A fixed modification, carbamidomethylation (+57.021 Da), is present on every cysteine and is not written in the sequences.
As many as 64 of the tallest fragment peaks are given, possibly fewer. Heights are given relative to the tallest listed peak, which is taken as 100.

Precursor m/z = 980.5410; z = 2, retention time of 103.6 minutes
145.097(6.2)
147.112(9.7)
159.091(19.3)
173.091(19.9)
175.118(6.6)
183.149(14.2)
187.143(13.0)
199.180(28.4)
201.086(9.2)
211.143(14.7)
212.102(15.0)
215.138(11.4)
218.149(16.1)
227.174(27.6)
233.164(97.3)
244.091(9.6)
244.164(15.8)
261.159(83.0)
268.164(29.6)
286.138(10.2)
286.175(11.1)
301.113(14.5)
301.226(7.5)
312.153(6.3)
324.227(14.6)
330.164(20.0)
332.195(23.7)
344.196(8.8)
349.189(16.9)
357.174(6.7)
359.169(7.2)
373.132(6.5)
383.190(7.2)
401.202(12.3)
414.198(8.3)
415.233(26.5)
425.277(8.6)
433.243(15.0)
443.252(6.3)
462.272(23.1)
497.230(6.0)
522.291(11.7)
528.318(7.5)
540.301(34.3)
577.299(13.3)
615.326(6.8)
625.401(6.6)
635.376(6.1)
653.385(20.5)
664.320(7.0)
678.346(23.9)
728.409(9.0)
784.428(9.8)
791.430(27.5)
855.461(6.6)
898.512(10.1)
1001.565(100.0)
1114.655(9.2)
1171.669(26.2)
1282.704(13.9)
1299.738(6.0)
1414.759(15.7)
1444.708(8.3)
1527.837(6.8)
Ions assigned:
147.112  y1 +K
218.149  y2 +A
349.189  y3 +M
462.272  y4 +L
577.299  y5 +D
678.346  y6 +T
791.430  y7 +L
1001.565  y9 +PI
1114.655  y10 +L
1171.669  y11 +G
1299.738  y12 +Q
1414.759  y13 +D
1527.837  y14 +L
261.159  b2 +FI
332.195  b3 +A
433.243  b4 +T
1282.704  y12-NH3
415.233  b4-H2O
528.318  b5-H2O
233.164  a2
145.097  internal AT-CO
173.091  internal AT
183.149  internal LP-CO
187.143  internal TL-CO
199.180  internal IL-CO
211.143  internal LP
215.138  internal TL
227.174  internal IL
244.091  internal DQ
268.164  internal GLP
286.175  internal IAT
301.113  internal DQG
312.153  internal TLD-H2O
324.227  internal LPI
330.164  internal TLD
357.174  internal LDQ
401.202  internal ATLD
414.198  internal LDQG
540.301  internal PILTD
653.385  internal PILTDL
Top candidate: FIATLDQGLPILTDLMAK (0.99)
Mods: none; Chemical formula: C90H150N20O26S; Theoretical neutral mass: 1959.0751 Da; Mass error: -3.9 ppm; Explained intensity: 80%; Backbone bonds with an ion: 15 of 17; From protein: Alanine--tRNA ligase (alaS, A0A0K2GD80); Taxon: Nitrospira moscoviensis; Neutral mass: 1959.067 Da; Order not fixed by the main ion series: F1-I2, P10-I11
Probable second peptide in the scan: LGDEAPNFTAETTEGTINFHEWLGNSWGILFSHPK (4+), giving y2 244.164, b3 286.138, y5 615.326, y6 728.409, y8 898.512

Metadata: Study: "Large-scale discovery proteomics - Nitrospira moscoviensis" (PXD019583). Sampled organism(s): Nitrospira moscoviensis. Conditions of this sample: run type: fraction series; strain: M-1; genome: NZ_CP011801.1; material: cells; medium: NOB mineral salts medium with nitrite; setting: membrane bioreactor, steady state; extract: soluble protein fraction, high pH reversed-phase fractionated; fraction: high pH fraction 8. Enzymatic digestion was performed using trypsin. The mass spectrometer used for acquisition was Q Exactive.